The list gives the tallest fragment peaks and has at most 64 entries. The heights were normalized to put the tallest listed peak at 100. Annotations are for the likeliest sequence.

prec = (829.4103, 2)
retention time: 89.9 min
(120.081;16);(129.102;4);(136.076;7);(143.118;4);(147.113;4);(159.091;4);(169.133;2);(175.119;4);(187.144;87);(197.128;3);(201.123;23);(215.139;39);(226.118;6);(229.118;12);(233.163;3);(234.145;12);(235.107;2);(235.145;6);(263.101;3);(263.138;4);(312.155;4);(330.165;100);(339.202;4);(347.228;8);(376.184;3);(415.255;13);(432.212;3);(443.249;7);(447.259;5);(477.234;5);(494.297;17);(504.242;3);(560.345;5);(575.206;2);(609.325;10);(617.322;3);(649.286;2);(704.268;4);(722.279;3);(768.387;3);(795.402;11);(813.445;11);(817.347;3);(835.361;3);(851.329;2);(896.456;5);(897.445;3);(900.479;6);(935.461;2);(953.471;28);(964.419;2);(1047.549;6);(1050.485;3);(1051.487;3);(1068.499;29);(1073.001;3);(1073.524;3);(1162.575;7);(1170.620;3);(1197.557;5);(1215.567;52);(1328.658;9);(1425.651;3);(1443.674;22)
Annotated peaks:
147.113,y(1) +K
234.145,y(2) +S
347.228,y(3) +L
494.297,y(4) +F
609.325,y(5) +D
795.402,y(6) +W
896.456,y(7) +T
953.471,y(8) +G
477.234,y(8)++
1068.499,y(9) +D
1215.567,y(10) +F
1328.658,y(11) +I
1443.674,y(12) +D
215.139,b(2) +TL
330.165,b(3) +D
443.249,b(4) +I
129.102,y(1)-H2O
935.461,y(8)-H2O
1050.485,y(9)-H2O
1197.557,y(10)-H2O
197.128,b(2)-H2O
312.155,b(3)-H2O
187.144,a(2)
415.255,a(4)
201.123,internal LS
229.118,internal LD
235.107,internal FD-CO
263.101,internal FD
376.184,internal DIF
120.081,immonium F
159.091,immonium W
1051.487,y(9)-H2O isotope
Proposed peptides:
1) TLDIFDGTWDFLSK | confident
Modifications: none
Molecular formula: C78H112N16O24
Backbone bonds with an ion: 12 of 13
Observed mass: 1656.806 Da
Order not shown by the fragments: T1-L2

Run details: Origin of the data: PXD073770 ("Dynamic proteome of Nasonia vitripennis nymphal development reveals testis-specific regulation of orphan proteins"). organism=Nasonia vitripennis. enzyme=trypsin. Mass spectrometer used: Q Exactive HF.